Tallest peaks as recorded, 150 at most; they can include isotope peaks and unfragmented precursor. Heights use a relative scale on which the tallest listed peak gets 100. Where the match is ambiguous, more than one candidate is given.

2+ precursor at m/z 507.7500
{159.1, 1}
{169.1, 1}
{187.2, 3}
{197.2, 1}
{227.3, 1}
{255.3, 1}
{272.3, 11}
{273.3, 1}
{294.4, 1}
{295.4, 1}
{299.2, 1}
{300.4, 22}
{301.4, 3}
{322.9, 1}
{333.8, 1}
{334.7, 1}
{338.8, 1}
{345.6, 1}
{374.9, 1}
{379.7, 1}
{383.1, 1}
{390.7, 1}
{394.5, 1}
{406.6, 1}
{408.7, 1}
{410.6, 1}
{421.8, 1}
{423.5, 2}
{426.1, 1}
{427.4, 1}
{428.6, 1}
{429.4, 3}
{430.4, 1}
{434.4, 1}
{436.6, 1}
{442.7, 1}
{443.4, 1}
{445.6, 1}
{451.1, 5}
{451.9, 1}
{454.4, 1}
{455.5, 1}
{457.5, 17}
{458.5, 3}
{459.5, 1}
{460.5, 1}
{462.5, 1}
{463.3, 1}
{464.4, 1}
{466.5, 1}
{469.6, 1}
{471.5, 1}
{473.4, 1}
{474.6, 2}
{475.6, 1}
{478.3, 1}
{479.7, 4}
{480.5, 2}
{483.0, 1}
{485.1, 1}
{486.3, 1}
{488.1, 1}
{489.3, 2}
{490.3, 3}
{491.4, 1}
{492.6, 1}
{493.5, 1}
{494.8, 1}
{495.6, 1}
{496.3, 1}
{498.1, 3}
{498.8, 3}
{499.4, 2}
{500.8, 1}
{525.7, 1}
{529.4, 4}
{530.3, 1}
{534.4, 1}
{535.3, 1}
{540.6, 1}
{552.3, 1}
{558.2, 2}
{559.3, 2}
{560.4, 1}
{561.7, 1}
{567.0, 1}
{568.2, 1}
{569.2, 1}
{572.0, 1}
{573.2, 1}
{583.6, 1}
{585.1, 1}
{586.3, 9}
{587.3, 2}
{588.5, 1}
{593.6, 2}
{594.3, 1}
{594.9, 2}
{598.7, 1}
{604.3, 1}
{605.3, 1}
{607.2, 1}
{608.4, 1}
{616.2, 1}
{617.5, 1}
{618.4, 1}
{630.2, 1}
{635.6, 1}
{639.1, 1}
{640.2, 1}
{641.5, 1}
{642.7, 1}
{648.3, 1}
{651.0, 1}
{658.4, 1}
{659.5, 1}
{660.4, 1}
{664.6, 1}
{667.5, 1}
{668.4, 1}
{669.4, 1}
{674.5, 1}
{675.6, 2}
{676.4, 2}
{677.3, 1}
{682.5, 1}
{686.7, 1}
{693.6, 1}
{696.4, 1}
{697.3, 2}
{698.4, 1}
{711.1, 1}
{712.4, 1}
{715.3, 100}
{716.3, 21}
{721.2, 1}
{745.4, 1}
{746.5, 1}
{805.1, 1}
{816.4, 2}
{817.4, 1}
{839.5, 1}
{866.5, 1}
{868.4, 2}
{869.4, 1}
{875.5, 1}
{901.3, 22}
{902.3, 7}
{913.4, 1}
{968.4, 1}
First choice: IWEEYFK (99%)
Molecular formula: C51H67N9O13 | Monoisotopic mass: 1013.4858 Da | Error: -0.4 ppm | Intensity explained: 65% | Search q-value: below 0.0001 | Source protein: ATP synthase mitochondrial F1 complex assembly factor 1 (BEMITA_LOCUS13905, A0A9P0C7A0) | Protein's organism: Bemisia tabaci | Residues the ladder does not order: Y5-F6
Explained peaks: 272.3 a2+, 300.4 b2+, 429.4 b3+, 430.4 b3+ M+1, 451.1 y6++, 457.5 y3+, 458.5 y3+ M+1, 498.8 prec-H2O++, 586.3 y4+, 587.3 y4+ M+1, 715.3 y5+, 716.3 y5+ M+1, 868.4 b6+, 869.4 b6+ M+1, 901.3 y6+, 902.3 y6+ M+1

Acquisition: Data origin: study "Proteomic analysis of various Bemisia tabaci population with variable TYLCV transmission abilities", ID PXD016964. The specimen is from Bemisia tabaci. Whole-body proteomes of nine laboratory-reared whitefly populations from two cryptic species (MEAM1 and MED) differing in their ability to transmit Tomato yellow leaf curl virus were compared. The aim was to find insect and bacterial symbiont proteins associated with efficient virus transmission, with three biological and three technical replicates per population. Recorded for this sample: material: whole adult insects; medium: cotton seedlings. The peptides come from proteins digested with trypsin. Instrument of acquisition: LTQ Orbitrap Velos. MS2 resolution: low (0.5 m/z tolerance).